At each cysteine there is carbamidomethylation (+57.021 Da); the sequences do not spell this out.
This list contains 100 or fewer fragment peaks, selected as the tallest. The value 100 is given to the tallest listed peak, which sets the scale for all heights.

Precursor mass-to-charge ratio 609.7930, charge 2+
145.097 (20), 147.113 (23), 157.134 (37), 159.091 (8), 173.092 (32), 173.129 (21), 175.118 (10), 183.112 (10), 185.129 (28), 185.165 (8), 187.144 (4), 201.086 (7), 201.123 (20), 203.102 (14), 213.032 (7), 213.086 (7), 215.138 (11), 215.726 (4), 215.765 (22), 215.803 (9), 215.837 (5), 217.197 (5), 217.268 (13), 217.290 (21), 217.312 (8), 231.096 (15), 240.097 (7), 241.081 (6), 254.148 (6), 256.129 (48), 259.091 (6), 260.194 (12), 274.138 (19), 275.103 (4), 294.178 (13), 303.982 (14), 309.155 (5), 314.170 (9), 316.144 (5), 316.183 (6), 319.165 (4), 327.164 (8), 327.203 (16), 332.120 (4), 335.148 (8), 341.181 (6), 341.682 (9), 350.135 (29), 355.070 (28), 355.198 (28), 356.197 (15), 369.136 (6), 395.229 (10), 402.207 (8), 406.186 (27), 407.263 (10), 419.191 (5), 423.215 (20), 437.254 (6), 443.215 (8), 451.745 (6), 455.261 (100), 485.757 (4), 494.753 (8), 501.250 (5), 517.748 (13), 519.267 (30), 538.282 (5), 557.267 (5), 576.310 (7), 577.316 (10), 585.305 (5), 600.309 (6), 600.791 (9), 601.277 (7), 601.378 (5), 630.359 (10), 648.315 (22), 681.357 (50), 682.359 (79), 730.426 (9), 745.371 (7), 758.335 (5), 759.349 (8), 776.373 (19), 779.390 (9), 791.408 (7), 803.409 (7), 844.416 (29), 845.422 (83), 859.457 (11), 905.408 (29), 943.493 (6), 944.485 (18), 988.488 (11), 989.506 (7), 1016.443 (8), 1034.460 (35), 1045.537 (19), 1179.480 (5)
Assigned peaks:
157.134,a2
1034.460,y8
519.267,y4
905.408,y7
185.129,b2
406.186,y3
648.315,y5
776.373,y6
175.118,y1
600.791,prec-H2O++
314.170,b3
335.148,y2
1016.443,y8-H2O
443.215,b4
759.349,y6-NH3
601.277,prec-NH3++
316.144,y5-NH3++
Candidate: ALEEQEIACR
Confidence: 99%
PTMs: only the fixed ones | Formula: C49H83N15O19S | Calculated monoisotopic mass: 1217.5710 Da | Precursor error: +0.3 ppm | Explained intensity: 20% | Bonds covered: 8 of 9 | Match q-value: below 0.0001 | Protein: Procollagen galactosyltransferase 1 (COLGALT1, A5PK45) | Taxon: Bos taurus | Precursor neutral mass: 1217.571 Da
Another precursor seems to contribute: TATVYPEPPNK, 2+, precursor 608.81. Ions: y1 147.113, b2 173.092, b3 274.138, y4 455.261, y6 681.357, y7 844.416

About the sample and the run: The sample was taken from Bos taurus. Experimental condition: material: hypothalamic arcuate nucleus. Proteolysis was carried out with trypsin. Peptides were fragmented with HCD and the spectra were recorded on Q Exactive HF.